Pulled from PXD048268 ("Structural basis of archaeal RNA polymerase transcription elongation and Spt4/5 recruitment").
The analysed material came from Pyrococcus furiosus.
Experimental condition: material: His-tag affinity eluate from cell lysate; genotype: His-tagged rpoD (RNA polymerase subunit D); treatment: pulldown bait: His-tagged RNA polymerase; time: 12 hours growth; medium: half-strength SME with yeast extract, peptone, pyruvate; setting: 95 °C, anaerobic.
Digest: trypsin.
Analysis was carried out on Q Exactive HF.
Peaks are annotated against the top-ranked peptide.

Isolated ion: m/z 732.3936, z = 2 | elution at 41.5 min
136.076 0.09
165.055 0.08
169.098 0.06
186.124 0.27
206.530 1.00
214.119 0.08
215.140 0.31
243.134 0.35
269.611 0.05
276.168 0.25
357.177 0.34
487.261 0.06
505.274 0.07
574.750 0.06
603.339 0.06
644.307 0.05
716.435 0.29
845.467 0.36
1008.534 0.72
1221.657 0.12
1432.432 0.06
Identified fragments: 276.168 (y2), 603.339 (y5), 716.435 (y6), 845.467 (y7), 1008.534 (y8), 1221.657 (y10), 243.134 (b2), 357.177 (b3), 215.140 (a2), 186.124 (internal-NV-CO), 214.119 (internal-NV), 136.076 (imm(Y))
Candidate: LENVYEIVVETR
ID confidence: 0.99
Chemical formula: C65H106N16O22
Calculated mass: 1462.7668 Da
Mass error: +4.0 ppm
Share of listed intensity explained: 68%
Backbone bonds with an ion: 7 of 11
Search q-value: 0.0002
Protein match: TIGR01210 family radical SAM protein (PFDSM3638_10245, A0A5C0XUQ4)
Location: 102-113
Organism: Pyrococcus furiosus
Precursor neutral mass: 1462.773 Da